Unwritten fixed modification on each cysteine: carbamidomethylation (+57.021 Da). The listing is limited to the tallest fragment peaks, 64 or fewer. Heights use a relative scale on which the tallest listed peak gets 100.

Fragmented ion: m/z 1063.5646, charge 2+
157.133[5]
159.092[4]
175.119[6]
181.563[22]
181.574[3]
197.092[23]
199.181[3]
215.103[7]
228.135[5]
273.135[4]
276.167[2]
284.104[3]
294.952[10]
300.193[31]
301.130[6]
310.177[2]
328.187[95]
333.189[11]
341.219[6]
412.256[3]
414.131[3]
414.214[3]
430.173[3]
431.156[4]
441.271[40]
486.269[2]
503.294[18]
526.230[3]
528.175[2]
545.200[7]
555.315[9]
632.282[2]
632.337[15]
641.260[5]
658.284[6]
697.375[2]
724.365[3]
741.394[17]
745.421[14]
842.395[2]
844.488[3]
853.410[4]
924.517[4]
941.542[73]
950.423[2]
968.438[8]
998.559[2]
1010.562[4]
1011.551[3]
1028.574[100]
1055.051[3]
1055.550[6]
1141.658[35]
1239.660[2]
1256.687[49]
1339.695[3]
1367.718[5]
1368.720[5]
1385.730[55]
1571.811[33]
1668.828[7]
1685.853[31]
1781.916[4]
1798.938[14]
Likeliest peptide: [+42.0106]-TAILNWEDISPVLEK[+42.0106]GTR
Est. probability: 99%
Modified residues: acetylation on the N-terminus and acetylation on K15 | Elemental formula: C95H152N24O31 | Monoisotopic mass: 2125.1055 Da | Precursor error: +4.3 ppm | Matched intensity: 91% | Backbone bonds with an ion: 16 of 17 | Protein: eIF-2-alpha kinase activator GCN1 (GCN1, P33892) | Species: Saccharomyces cerevisiae | Observed mass: 2125.115 Da
Assignments:
175.12 → y1
276.17 → y2
333.19 → y3
503.29 → y4
632.34 → y5
745.42 → y6
844.49 → y7
941.54 → y8
1028.57 → y9
1141.66 → y10
1256.69 → y11
1385.73 → y12
1571.81 → y13
1685.85 → y14
1798.94 → y15
215.10 → b2
328.19 → b3
441.27 → b4
555.32 → b5
741.39 → b6
486.27 → y4-NH3
924.52 → y8-NH3
1010.56 → y9-H2O
1011.55 → y9-NH3
1239.66 → y11-NH3
1367.72 → y12-H2O
1668.83 → y14-NH3
1781.92 → y15-NH3
197.09 → b2-H2O
310.18 → b3-H2O
724.37 → b6-NH3
853.41 → b7-NH3
968.44 → b8-NH3
300.19 → a3
1055.05 → prec-NH3 2+
228.14 → internal LN
273.14 → internal NW-CO
301.13 → internal NW
341.22 → internal ILN
412.26 → internal AILN
414.21 → internal LNW
430.17 → internal NWE
431.16 → internal WED
545.20 → internal NWED
159.09 → imm W
1055.55 → prec-NH3 2+ iso1
1368.72 → y12-H2O iso1

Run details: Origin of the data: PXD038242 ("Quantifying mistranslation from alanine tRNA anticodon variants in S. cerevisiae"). The sample originates from Saccharomyces cerevisiae. Sample conditions: material: cells; medium: medium lacking leucine and uracil. Proteolytic enzyme: trypsin. Precursors were fragmented using HCD; instrument: Orbitrap Eclipse.